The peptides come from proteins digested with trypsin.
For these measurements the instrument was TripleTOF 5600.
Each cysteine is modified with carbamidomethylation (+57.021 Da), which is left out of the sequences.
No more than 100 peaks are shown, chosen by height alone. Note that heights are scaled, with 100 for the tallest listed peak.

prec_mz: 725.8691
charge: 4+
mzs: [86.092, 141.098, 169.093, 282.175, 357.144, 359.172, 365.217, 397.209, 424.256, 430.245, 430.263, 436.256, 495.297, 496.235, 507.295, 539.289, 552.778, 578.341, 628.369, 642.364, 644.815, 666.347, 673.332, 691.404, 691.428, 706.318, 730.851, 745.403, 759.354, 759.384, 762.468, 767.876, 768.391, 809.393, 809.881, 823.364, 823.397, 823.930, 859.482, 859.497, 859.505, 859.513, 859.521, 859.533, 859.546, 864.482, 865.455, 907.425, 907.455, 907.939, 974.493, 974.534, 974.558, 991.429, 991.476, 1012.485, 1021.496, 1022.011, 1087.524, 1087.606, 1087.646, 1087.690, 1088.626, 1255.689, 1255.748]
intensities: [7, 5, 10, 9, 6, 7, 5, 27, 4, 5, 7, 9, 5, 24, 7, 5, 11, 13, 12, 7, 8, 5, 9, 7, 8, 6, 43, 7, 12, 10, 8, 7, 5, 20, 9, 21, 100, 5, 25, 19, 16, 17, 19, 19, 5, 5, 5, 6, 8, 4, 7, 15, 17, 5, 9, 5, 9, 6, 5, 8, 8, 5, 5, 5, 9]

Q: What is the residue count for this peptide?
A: The peptide is 28 residues long.

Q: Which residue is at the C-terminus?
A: Residue: lysine (K).

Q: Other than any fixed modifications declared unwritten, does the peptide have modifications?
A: No.

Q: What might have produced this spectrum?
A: SRDYTRPDLPSGDGQPALDPAIAAAFAK [0.99]

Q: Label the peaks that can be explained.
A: y3 365.217 | y4 436.256 | y5 507.295 | y6 578.341 | y7 691.404 | y8 762.468 | y9 859.505 | y9^2 430.263 | y10 974.534 | y11 1087.606 | y13 1255.689 | y13^2 628.369 | b3 359.172 | b8 991.476 | b8^2 496.235 | b9^2 552.778 | b11^2 644.815 | b12^2 673.332 | b13^2 730.851 | b14^2 759.354 | b15^2 823.397 | b17^2 907.425 | b19^2 1021.496 | b9-NH3 1087.524 | b19-H2O^2 1012.485 | int. PSGD 357.144 | int. PALD 397.209 | int. PAIAA 424.256 | int. PAIAAA 495.297

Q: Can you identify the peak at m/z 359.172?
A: Ion b3 is the peak at m/z 359.172: the first 3 residues (SRD), charge 1+.

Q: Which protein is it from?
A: Polypyrimidine tract-binding protein 2 (PTBP2, Q9UKA9), residues 269 to 296.

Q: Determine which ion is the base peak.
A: m/z 823.397, ion b15^2, the first 15 residues (SRDYTRPDLPSGDGQ), charge 2+.

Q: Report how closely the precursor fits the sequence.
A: From the calculated m/z, 725.8689, an error of +0.3 ppm follows.